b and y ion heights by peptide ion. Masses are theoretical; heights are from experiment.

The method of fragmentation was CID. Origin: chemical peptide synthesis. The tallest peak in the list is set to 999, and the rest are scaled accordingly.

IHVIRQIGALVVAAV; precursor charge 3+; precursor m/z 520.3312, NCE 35
<peaks>
189.123	54 <y2>
232.155	1 <b4++>
251.150	4 <b2>
260.160	31 <y3>
310.206	1 <b5++>
350.219	7 <b3>
359.229	20 <y4>
374.235	4 <b6++>
459.288	11 <b8++>
463.303	50 <b4>
494.806	34 <b9++>
551.348	30 <b10++>
571.381	7 <y6>
600.882	166 <b11++>
605.388	1 <y12++>
619.404	1 <b5>
642.419	13 <y7>
650.417	400 <b12++>
654.922	9 <y13++>
685.935	608 <b13++>
699.440	6 <y8>
721.454	999 <b14++>
723.451	26 <y14++>
747.462	3 <b6>
812.524	2 <y9>
860.547	4 <b7>
917.568	2 <b8>
940.583	5 <y10>
988.605	9 <b9>
1101.689	3 <b10>
1200.758	1 <b11>
1299.826	1 <b12>
</peaks>

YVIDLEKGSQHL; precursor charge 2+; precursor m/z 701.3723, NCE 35
<peaks>
263.139	225 <b2>
269.161	136 <y2>
335.188	7 <y6++>
376.223	46 <b3>
397.219	18 <y3>
399.709	19 <y7++>
431.239	7 <b7++>
456.251	114 <y8++>
484.251	71 <y4>
491.250	292 <b4>
503.266	9 <b9++>
513.764	161 <y9++>
541.273	279 <y5>
567.295	7 <b10++>
570.306	999 <y10++>
604.334	121 <b5>
635.825	841 <b11++>
669.368	407 <y6>
733.377	116 <b6>
798.410	216 <y7>
861.472	59 <b7>
911.495	189 <y8>
918.493	45 <b8>
1005.525	64 <b9>
1026.521	386 <y9>
1133.584	220 <b10>
1139.605	283 <y10>
1270.643	11 <b11>
</peaks>

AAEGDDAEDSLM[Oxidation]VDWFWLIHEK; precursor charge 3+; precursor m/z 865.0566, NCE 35
<peaks>
272.124	33 <b3>
276.155	12 <y2>
320.195	2 <y5++>
329.146	14 <b4>
413.214	52 <y3>
413.235	52 <y6++>
444.173	38 <b5>
486.769	17 <y7++>
526.298	42 <y4>
559.199	43 <b6>
579.808	15 <y8++>
630.237	48 <b7>
637.322	31 <y9++>
639.382	43 <y5>
686.856	36 <y10++>
759.279	50 <b8>
760.374	65 <y11++>
825.462	61 <y6>
874.306	9 <b9>
917.945	308 <y14++>
961.338	14 <b10>
972.530	37 <y7>
982.467	487 <y15++>
1017.985	349 <y16++>
1074.422	12 <b11>
1075.499	350 <y17++>
1133.012	164 <y18++>
1158.609	48 <y8>
1159.507	41 <b20++>
1161.523	999 <y19++>
1221.458	4 <b12>
1224.028	14 <b21++>
1226.044	348 <y20++>
1273.636	28 <y9>
1320.526	4 <b13>
1372.705	18 <y10>
1435.553	13 <b14>
1519.740	7 <y11>
1621.632	3 <b15>
1719.856	5 <y13>
1768.701	5 <b16>
1954.780	1 <b17>
</peaks>

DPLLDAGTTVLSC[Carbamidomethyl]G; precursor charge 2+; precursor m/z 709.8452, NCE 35
<peaks>
213.087	28 <b2>
236.070	223 <y2>
323.102	378 <y3>
326.171	84 <b3>
436.186	654 <y4>
439.255	154 <b4>
535.254	135 <y5>
554.282	298 <b5>
625.319	248 <b6>
636.302	264 <y6>
682.341	159 <b7>
737.350	36 <y7>
783.388	179 <b8>
794.371	170 <y8>
865.408	256 <y9>
884.436	127 <b9>
980.435	266 <y10>
983.504	762 <b10>
1093.519	41 <y11>
1096.589	999 <b11>
1183.620	359 <b12>
1206.604	3 <y12>
</peaks>